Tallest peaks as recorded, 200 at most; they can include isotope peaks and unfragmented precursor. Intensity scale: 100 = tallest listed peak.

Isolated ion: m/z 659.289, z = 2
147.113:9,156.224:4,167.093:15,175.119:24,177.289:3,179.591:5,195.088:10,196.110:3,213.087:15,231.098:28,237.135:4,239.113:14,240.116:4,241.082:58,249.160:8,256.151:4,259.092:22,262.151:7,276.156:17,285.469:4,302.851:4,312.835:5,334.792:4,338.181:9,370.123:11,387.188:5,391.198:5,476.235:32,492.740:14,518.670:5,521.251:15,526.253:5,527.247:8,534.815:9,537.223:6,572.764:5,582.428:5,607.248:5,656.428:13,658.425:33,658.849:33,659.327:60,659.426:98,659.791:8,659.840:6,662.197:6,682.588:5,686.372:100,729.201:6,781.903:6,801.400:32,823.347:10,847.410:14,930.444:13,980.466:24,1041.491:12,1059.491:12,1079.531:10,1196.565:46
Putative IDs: {"EEEEDPLAEEK": "99%"}
Mods: none | Calculated monoisotopic mass: 1316.5620 Da | Matched intensity: 37% | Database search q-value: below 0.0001 | Taxon: Mus musculus | Neutral mass: 1316.563 Da | Order taken from the database: P6-L7, A8-E9
Ions assigned: 147.113 y1, 276.156 y2, 476.235 y4, 686.372 y6, 801.400 y7, 930.444 y8, 1059.491 y9, 259.092 b2, 387.188 y3-H2O, 241.082 b2-H2O, 370.123 b3-H2O, 231.098 a2, 213.087 int(DP)

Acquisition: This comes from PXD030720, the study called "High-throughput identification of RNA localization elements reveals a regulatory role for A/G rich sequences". This sample is of Mus musculus origin. Experimental condition: material: RNA pull-down eluate from differentiated neuronal cell lysate; extract: desthiobiotinylated RNA affinity purification. Protein digestion was performed with trypsin. MS used: Q Exactive HF. Multiply charged fragments may be listed at their singly charged m/z, since the data were charge-deconvoluted.